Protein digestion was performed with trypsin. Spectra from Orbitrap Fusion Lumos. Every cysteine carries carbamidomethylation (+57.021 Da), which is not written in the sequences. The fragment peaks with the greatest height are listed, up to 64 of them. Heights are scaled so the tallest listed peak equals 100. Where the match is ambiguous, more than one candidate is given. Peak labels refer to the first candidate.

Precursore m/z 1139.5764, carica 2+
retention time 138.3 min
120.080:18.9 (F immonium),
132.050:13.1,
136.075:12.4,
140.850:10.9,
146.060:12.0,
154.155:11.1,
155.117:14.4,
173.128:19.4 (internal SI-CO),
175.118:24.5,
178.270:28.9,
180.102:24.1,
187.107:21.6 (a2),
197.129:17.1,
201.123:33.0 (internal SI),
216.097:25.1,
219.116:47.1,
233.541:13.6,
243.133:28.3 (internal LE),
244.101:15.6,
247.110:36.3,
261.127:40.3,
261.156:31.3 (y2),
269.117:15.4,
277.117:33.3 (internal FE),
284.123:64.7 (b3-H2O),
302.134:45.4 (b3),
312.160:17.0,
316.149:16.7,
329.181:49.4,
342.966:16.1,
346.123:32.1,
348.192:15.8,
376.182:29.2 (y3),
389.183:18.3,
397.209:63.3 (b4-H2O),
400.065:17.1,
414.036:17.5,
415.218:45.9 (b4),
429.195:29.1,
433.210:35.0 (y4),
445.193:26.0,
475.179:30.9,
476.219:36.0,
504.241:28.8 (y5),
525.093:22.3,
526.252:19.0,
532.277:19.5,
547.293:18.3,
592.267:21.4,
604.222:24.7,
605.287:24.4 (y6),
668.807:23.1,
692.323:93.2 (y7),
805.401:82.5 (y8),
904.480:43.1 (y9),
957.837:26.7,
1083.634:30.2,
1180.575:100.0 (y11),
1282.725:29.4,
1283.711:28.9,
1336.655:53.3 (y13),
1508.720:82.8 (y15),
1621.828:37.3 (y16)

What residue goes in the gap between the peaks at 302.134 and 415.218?
The distance between the peaks is 113.084, which fits the residue mass of leucine or isoleucine (L/I), 113.084.

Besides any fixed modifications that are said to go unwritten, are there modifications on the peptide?
No, none.

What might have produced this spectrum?
#1 DVSILELGDGVFEVLSTAGDNK	almost certain

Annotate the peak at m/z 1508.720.
The peak at m/z 1508.720 comes from y15, that is, the last 15 residues (GDGVFEVLSTAGDNK), charge 1+.

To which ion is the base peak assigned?
m/z: 1180.575 | Ion: y11 | Description: the last 11 residues (FEVLSTAGDNK), charge 1+